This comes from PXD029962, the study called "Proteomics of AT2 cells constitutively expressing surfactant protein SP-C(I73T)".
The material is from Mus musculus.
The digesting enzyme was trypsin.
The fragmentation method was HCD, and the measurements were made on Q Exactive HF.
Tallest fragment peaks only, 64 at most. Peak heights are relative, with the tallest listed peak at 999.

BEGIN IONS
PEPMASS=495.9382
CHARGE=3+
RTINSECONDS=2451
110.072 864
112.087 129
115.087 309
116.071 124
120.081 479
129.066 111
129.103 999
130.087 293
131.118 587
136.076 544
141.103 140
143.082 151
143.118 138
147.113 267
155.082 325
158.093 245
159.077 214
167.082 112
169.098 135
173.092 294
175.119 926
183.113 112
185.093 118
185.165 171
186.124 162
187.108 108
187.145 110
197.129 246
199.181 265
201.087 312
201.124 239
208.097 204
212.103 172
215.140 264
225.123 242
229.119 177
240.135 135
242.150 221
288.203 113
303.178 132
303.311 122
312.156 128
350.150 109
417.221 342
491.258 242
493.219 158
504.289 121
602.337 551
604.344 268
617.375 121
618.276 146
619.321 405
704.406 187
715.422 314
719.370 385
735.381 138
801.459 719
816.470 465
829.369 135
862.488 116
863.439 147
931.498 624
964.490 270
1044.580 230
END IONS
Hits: {"LQAEIDTLK[+57.0215]NQR": 0.90}
Modifications: carbamidomethylation on K9
Formula: C62H108N20O22
Monoisotopic mass: 1484.7947 Da
Precursor error: -1.3 ppm
Intensity explained: 26%
Bond coverage: 9 of 11
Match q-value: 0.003
Taxon: Mus musculus
Measured neutral mass: 1484.793 Da
Order not fixed by the main ion series: L1-Q2, A3-E4
Explained peaks: 175.119 (y1) | 303.178 (y2) | 417.221 (y3) | 602.337 (y4) | 715.422 (y5) | 816.470 (y6) | 931.498 (y7) | 1044.580 (y8) | 242.150 (b2) | 158.093 (y1-NH3) | 225.123 (b2-NH3) | 112.087 (imm(R-NH3))